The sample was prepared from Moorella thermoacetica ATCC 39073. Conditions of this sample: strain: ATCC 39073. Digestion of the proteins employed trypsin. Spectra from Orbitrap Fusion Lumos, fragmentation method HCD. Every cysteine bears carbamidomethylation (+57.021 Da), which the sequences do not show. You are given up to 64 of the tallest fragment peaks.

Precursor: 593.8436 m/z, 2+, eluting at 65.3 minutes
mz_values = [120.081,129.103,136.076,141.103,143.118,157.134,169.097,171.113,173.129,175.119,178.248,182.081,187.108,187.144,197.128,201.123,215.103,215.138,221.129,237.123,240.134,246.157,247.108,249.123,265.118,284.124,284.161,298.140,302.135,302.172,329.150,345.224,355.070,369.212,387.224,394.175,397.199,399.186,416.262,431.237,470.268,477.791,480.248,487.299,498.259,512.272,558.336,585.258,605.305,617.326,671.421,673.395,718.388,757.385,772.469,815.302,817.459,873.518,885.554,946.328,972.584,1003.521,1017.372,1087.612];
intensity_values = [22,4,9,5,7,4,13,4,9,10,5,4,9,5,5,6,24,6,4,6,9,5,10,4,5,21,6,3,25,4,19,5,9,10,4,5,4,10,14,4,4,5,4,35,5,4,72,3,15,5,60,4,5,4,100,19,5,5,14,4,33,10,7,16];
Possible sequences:
1. VDSLTLAAAVAR [0.99]
Elemental formula: C51H91N15O17
Calculated monoisotopic mass: 1185.6717 Da
Share of listed intensity explained: 66%
Backbone bonds with an ion: 11 of 11
Neutral mass: 1185.673 Da
Assignments: 772.469 y8+ | 558.336 y6+ | 671.421 y7+ | 487.299 y5+ | 972.584 y10+ | 302.135 b3+ | 215.103 b2+ | 284.124 b3-H2O+ | 1087.612 y11+ | 885.554 y9+ | 416.262 y4+ | 175.119 y1+ | 187.108 a2+ | 173.129 internal SL-CO | 143.118 internal AV-CO | 201.123 internal SL | 284.161 internal SLT-H2O | 215.138 internal LT | 498.259 b5-H2O+ | 477.791 y10-H2O++ | 246.157 y2+ | 345.224 y3+ | 187.144 internal LT-CO | 197.128 internal LT-H2O | 470.268 y5-NH3+ | 171.113 internal AV | 302.172 internal SLT
Probably mixed in: LAGEVIPGFER [z=2] - 605.305 y5+ | 718.388 y6+ | 817.459 y7+ | 1003.521 y9+